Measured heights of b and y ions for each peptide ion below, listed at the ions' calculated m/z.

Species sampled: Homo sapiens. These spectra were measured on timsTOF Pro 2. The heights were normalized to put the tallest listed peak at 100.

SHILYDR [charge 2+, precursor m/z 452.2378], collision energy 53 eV
175.119 22 y1
225.098 100 b2
290.146 17 y2
338.182 27 b3
451.266 26 b4
453.209 25 y3
566.293 42 y4
679.377 49 y5

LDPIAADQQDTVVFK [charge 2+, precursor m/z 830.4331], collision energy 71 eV
229.118 49 b2
294.181 31 y2
326.171 59 b3
393.250 100 y3
439.255 43 b4
492.318 34 y4
696.356 20 b7
824.415 8 b8
836.451 28 y7
1067.500 49 b10
1334.695 7 y12
1431.748 35 y13

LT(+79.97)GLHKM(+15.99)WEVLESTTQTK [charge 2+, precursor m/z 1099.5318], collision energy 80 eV
376.219 100 y3
477.267 82 y4
578.314 93 y5
665.346 19 y6
794.389 47 y7
907.473 68 y8
1291.590 57 b10
1620.749 28 b13
1721.797 67 b14
1822.844 38 b15

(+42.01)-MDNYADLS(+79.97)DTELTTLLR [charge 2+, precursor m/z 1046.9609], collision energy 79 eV
174.058 45 b1
175.119 35 y1
288.203 51 y2
289.085 43 b2
401.287 73 y3
403.128 80 b3
502.335 29 y4
566.192 75 b4
603.382 53 y5
637.229 47 b5
716.466 49 y6
752.256 18 b6
845.509 100 y7
865.340 5 b7
946.557 58 y8
1061.584 25 y9
1228.582 20 y10
1248.413 11 b10
1341.666 32 y11
1456.693 41 y12
1527.730 9 y13
1690.794 20 y14

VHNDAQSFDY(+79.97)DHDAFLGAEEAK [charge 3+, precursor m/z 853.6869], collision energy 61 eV
218.150 70 y2
237.135 95 b2
347.193 43 y3
351.178 48 b3
466.204 100 b4
476.235 42 y4
537.242 74 b5
547.272 54 y5
594.288 57 y11++
604.294 73 y6
651.802 72 y12++
665.300 51 b6
717.378 55 y7
752.332 54 b7
773.317 97 y13++
864.446 7 y8
899.401 19 b8
935.483 20 y9
1006.894 34 b17++
1014.428 19 b9
1050.510 70 y10
1104.942 100 y19++
1187.569 62 y11
1302.596 18 y12
1545.626 21 y13

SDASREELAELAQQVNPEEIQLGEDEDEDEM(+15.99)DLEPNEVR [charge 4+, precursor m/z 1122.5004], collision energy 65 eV
274.187 55 y2
307.666 74 y5++
517.273 29 y4
614.326 100 y5
636.807 61 b12++
646.279 24 b6
743.368 39 y6
764.866 54 b14++
814.400 59 b15++
971.479 26 y8
1018.897 53 y17++
1088.485 37 b10
1118.515 28 y9
1201.570 55 b11
1247.557 64 y10
1272.607 47 b12
1400.665 16 b13
1528.724 42 b14
1741.835 30 b16